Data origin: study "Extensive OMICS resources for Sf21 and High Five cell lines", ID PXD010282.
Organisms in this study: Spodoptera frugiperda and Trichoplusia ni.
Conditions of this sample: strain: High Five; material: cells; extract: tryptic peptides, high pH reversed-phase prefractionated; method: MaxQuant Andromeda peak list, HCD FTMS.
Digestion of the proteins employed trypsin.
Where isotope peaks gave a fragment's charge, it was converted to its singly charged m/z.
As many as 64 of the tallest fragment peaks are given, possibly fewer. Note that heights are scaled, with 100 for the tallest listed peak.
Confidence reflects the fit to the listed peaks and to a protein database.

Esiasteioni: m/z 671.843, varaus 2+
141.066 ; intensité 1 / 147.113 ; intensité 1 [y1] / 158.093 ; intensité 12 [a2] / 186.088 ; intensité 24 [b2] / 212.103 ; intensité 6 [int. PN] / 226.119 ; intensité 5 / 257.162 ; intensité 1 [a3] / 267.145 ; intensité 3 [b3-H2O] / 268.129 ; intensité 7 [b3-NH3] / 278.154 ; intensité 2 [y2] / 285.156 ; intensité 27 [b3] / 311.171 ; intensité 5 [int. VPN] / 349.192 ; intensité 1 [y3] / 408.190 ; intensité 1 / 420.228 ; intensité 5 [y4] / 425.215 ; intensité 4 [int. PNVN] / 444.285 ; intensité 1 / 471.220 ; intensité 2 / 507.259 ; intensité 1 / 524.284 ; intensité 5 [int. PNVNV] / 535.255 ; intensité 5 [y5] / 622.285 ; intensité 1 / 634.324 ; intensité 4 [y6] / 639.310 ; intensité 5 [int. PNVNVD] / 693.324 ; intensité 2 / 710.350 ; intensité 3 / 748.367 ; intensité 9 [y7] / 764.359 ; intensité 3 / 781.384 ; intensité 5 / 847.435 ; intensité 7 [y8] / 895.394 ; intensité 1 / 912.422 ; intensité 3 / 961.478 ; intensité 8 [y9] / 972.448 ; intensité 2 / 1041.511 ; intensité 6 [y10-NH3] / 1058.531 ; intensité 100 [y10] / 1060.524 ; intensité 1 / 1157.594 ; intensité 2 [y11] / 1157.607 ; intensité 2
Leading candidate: NAVPNVNVDAAMK
Reliability: confident, 99%
Mods: none
Explained intensity: 88%
Bonds covered: 11 of 12
Source protein: Nuclear RNA export factor 1 (LOC113495664, A0A7E5VQ76)
Taxon: Trichoplusia ni
Neutral mass: 1341.671 Da